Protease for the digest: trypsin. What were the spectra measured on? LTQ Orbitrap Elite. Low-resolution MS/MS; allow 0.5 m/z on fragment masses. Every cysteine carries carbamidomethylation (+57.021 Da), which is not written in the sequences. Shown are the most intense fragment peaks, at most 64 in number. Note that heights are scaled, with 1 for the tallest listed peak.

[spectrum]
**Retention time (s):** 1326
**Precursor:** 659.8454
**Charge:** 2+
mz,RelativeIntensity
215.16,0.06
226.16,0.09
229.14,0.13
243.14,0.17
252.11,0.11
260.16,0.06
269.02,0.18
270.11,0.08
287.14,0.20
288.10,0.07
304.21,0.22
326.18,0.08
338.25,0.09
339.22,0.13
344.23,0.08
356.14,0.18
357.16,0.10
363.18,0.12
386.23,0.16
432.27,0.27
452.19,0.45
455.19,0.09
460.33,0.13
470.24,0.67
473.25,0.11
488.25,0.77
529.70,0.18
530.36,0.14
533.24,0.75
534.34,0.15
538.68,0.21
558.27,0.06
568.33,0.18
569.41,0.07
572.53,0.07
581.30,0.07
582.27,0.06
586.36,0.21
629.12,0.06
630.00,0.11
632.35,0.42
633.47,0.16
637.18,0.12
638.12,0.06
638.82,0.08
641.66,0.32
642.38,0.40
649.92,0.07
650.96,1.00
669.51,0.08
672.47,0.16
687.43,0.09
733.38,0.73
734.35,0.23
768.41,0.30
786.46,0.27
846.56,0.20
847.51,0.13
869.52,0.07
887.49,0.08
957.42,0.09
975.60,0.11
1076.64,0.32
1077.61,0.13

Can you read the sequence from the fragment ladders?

Precursor record: m/z 659.8454 | charge 2+ | neutral mass 1317.676 Da.

In the y series, reading runs from the C-terminus and begins at water plus a proton (19.018):
y2 304.21: +285.19 = perhaps E + R, or V + W (order unknown)
y3 432.27: +128.06 = K/Q
y4 533.24: +100.97 = T
y5 632.35: +99.11 = V
y6 733.38: +101.03 = T
y7 846.56: +113.18 = L/I
y8 975.60: +129.04 = E
y9 1076.64: +101.04 = T
How far from the last y ion to MH+? 242.04 = perhaps E + L/I, or K/Q + N (order unknown)

The b ladder begins at 1.007 (a proton) and is read from the N-terminus:
b2 243.14: +242.13 = perhaps E + L/I, or K/Q + N (order unknown)
b3 344.23: +101.09 = T
b4 473.25: +129.02 = E
b5 586.36: +113.11 = L/I
b6 687.43: +101.07 = T
b7 786.46: +99.03 = V
b8 887.49: +101.03 = T
End of the b ladder to MH+ - H2O: 413.18 = a gap, left open

What the steps support is [gap 242.13]TELTVT(K/Q)[gap 285.19]; they leave the rest open. Any L could be I.

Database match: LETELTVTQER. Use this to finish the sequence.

Gap 242.13 -> LE (242.127)
Gap 285.19 -> ER (285.144)
The whole peptide comes to 1317.678 Da, against 1317.676 measured.

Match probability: 99%
Assignments: a2 (215.16) | b2 (243.14) | y2-NH3 (287.14) | y2 (304.21) | b3-H2O (326.18) | b3 (344.23) | y3 (432.27) | b4-H2O (455.19) | b4 (473.25) | y8^2 (488.25) | y4 (533.24) | y4 isotope (534.34) | a5 (558.27) | b5-H2O (568.33) | b5-H2O isotope (569.41) | b5 (586.36) | y5 (632.35) | y5 isotope (633.47) | parent-H2O^2 (650.96) | b6-H2O (669.51) | b6 (687.43) | y6 (733.38) | y6 isotope (734.35) | b7-H2O (768.41) | b7 (786.46) | y7 (846.56) | y7 isotope (847.51) | b8-H2O (869.52) | b8 (887.49) | y8 (975.60) | y9 (1076.64) | y9 isotope (1077.61)